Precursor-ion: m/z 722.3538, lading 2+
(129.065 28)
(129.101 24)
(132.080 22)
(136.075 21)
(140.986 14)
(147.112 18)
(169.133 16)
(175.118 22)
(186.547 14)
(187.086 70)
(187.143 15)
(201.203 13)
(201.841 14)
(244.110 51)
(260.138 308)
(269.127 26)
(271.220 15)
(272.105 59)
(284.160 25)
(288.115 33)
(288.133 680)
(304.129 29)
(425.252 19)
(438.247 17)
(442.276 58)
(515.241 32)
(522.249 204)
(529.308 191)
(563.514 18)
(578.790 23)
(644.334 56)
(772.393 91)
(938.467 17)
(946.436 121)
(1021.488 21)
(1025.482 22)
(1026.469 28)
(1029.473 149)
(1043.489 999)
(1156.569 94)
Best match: TWIPC[Propionamide]QDSPGIR, 90%
Modified residues: propionamide on C5
Chemical formula: C63H98N18O19S
Theoretical neutral mass: 1442.6976 Da
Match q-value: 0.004
Neutral mass: 1442.693 Da
Fragment ions: 1043.489 = y9, 288.133 = b2, 260.138 = a2, 522.249 = y9 2+, 529.308 = y5, 946.436 = y8, 1156.569 = y10, 772.393 = y7, 272.105 = internal PC[Propionamide], 442.276 = y4, 644.334 = y6, 244.110 = internal PC[Propionamide]-CO, 1026.469 = y9-NH3, 578.790 = y10 2+, 1025.482 = y9-H2O, 175.118 = y1, 425.252 = y4-NH3

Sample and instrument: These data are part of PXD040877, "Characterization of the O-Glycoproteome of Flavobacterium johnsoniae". The sample was sourced from Flavobacterium johnsoniae UW101. The sample: strain: UW101; extract: SDS-PAGE gel bands, trypsin digest. The digest was prepared with trypsin. Mass spectrometer: Orbitrap Fusion Lumos.